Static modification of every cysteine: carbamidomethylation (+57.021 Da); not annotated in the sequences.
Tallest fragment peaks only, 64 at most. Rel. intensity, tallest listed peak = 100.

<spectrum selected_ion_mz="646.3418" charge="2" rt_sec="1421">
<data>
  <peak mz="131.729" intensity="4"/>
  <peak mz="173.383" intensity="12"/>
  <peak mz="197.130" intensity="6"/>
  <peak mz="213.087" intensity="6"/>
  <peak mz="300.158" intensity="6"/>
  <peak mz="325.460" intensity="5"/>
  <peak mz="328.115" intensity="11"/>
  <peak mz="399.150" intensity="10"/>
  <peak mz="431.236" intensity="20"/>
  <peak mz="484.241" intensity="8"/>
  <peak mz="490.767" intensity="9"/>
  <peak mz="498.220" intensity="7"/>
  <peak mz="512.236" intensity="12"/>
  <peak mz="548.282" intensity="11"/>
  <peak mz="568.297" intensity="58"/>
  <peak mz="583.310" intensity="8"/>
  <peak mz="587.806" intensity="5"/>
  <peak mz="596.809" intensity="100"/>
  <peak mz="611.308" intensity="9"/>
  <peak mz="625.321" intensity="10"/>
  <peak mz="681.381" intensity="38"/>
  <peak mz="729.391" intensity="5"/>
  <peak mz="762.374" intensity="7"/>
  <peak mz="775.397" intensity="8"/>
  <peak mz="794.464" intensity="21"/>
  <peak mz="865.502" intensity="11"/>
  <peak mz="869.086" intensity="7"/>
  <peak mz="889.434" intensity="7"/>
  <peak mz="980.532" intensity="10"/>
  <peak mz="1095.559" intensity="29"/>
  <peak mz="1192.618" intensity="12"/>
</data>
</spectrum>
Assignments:
431.236  y4
568.297  y5
681.381  y6
794.464  y7
865.502  y8
980.532  y9
490.767  y9++
1095.559  y10
548.282  y10++
1192.618  y11
596.809  y11++
197.130  b2
498.220  b5
611.308  b6
587.806  y11-H2O++
583.310  a6
213.087  PD internal
300.158  DAL internal
328.115  PDD internal
399.150  PDDA internal
512.236  PDDAL internal
625.321  PDDALI internal
Potential peptides:
  VPDDALIHAQGR (very strong, 99%)
Elemental formula: C55H90N18O18
Monoisotopic mass: 1290.6680 Da
From protein: ACR (FEAC_08000, A0A0D8FW91)
Location: 37-48
Protein's organism: Ferrimicrobium acidiphilum
Measured neutral mass: 1290.669 Da

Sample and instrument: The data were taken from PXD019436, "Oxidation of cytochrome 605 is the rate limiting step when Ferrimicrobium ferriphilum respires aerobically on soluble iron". The sample was taken from Ferrimicrobium acidiphilum DSM 19497. Sample details: strain: DSM 19497; material: cells. Digestion protease: trypsin. The instrument was Orbitrap Fusion, and the fragmentation method was HCD.